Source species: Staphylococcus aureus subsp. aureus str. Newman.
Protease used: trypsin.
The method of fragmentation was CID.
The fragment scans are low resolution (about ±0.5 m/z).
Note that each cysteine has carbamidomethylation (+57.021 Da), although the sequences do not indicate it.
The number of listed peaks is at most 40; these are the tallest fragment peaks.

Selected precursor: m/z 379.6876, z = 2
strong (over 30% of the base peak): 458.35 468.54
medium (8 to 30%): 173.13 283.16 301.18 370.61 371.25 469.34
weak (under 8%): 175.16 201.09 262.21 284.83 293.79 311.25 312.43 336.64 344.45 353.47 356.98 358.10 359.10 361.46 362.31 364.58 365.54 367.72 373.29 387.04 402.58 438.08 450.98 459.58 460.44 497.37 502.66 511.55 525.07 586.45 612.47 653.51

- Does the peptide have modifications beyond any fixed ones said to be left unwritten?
  No.

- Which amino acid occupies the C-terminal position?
  Lysine, written K.

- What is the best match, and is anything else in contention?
  * DGQPVDK | 0.99

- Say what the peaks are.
  y2 at 262.21 | y4 at 458.35 | y5 at 586.45 | y5(2+) at 293.79 | b2 at 173.13 | b3 at 301.18 | b6 at 612.47 | b3-H2O at 283.16 | precursor-H2O(2+) at 370.61

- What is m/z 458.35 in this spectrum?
  m/z 458.35 is assigned as y4, that is, the last 4 residues (PVDK), charge 1+.

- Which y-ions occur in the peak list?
  y2, y4 and y5.

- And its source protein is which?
  Thioredoxin (trxA, P0A0K6), residues 80 to 86; number of other genes with the same peptide: 1.

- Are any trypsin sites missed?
  None.